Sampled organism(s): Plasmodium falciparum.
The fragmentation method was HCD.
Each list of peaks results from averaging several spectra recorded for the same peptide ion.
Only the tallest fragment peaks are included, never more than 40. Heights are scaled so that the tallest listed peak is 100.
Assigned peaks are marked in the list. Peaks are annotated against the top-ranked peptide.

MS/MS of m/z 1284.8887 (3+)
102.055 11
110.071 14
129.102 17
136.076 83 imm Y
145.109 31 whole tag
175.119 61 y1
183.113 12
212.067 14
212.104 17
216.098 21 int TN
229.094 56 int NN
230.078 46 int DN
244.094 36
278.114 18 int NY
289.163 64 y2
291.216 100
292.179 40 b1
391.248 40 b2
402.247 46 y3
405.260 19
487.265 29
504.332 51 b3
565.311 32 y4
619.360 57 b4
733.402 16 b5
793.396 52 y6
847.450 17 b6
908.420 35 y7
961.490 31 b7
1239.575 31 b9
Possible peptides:
* (itraq4)-FVIDNNNYDTTTNYNNNYNDNNYDNNYINR 0.90
Molecular formula: C161[13C]3H230N47[15N]O61; Cleavages seen: 14 of 29; Order not shown by the fragments: Y8-D9, T10-Y23